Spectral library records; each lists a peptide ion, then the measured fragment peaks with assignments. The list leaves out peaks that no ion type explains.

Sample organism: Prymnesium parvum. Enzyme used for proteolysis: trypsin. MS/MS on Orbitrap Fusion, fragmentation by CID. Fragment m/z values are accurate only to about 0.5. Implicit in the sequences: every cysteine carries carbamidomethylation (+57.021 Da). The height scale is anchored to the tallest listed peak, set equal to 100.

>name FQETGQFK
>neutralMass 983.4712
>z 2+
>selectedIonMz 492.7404
147.21 ... 2.9 (y1+)
259.09 ... 15.9 (b2-NH3+)
276.17 ... 60.2 (b2+)
294.15 ... 4.1 (y2+)
405.17 ... 17.9 (b3+)
479.28 ... 6.8 (y4+)
484.21 ... 42.7 (precursor-H2O++)
580.32 ... 18.1 (y5+)
581.22 ... 7.4 (y5+ isotope)
691.28 ... 6.6 (b6+)
709.32 ... 100.0 (y6+)
710.37 ... 42.4 (y6+ isotope)
838.42 ... 8.6 (b7+)
//
Confidence in the match: 0.99